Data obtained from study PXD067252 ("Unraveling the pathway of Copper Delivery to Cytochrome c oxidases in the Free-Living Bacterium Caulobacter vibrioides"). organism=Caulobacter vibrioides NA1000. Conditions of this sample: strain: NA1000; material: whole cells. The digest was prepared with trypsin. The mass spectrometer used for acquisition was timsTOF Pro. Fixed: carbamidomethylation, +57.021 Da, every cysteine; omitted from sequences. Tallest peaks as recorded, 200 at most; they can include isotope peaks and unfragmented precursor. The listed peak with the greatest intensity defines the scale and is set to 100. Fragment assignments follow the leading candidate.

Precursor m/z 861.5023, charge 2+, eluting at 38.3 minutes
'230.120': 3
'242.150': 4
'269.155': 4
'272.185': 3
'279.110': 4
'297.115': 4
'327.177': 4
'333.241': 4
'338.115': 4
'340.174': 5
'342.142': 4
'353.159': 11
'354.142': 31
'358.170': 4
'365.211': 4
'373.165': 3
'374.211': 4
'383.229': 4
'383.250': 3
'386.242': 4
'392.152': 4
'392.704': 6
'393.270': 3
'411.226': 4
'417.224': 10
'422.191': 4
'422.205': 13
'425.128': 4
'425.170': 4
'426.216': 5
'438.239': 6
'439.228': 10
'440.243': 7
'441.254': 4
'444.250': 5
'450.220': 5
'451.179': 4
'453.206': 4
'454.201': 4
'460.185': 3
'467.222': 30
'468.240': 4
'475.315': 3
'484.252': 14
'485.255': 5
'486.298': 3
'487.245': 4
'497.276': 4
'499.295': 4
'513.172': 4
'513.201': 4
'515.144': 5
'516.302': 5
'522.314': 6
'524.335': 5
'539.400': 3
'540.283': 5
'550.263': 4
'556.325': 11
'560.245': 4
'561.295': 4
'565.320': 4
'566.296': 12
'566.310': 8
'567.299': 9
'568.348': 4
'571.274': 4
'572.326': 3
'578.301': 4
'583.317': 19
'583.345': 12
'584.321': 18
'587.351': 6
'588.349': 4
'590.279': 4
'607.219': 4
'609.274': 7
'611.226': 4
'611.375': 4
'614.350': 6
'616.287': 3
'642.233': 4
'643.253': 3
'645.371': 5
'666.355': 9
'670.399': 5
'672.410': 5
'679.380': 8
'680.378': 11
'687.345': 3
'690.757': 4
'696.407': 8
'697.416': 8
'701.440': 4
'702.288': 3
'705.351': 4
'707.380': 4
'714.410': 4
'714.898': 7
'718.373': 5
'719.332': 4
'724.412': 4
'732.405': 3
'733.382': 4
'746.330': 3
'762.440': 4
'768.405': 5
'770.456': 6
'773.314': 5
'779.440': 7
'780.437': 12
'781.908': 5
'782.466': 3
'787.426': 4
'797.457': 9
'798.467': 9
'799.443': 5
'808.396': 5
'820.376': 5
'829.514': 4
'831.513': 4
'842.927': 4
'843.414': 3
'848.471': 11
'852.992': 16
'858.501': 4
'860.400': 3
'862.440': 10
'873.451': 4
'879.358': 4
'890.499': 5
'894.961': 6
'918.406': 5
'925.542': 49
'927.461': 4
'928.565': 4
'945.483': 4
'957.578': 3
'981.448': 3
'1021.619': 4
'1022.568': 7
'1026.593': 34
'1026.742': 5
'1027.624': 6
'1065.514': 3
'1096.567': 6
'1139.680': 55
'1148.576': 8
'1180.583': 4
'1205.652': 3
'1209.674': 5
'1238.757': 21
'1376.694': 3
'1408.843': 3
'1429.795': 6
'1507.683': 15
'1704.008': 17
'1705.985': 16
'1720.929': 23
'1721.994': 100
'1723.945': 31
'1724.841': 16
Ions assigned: 1721.994 (parent) | 1139.680 (y10) | 925.542 (y8) | 1026.593 (y9) | 354.142 (b4-NH3) | 467.222 (b5-NH3) | 1238.757 (y11) | 583.317 (b6) | 852.992 (parent-NH3^2+) | 484.252 (b5) | 566.296 (b6-NH3) | 780.437 (b8-NH3) | 353.159 (b4-H2O) | 567.299 (b6-NH3 isotope) | 666.355 (internal-PQLQQA) | 797.457 (b8) | 696.407 (b7) | 679.380 (b7-NH3) | 779.440 (b8-H2O) | 1022.568 (b10) | 587.351 (y5) | 485.255 (b5 isotope) | 565.320 (b6-H2O) | 588.349 (y5 isotope) | 297.115 (b3-NH3) | 611.375 (y11-NH3^2+) | 1408.843 (y13)
Hits:
1) QGQGLVITPQLQQAIK (probable, 90%)
Mods: none
Molecular formula: C76H132N22O23
Theoretical neutral mass: 1720.9836 Da
Bond coverage: 7 of 15
Source protein: RNA polymerase sigma-54 factor (rpoN, Q03408)
Location: 11-26
Taxon: Caulobacter vibrioides
Observed mass: 1720.990 Da
Residues whose order the peaks leave open: Q1-Q3, G4-L5, P9-Q10, Q12-K16
Probably co-isolated: AVKPIYDCCVDLGFAAANTVGNAR, charge 3, m/z 861.43; its peaks: 417.224 (y4) | 672.410 (b6) | 873.451 (y9) | 1148.576 (y12) | 1376.694 (y14)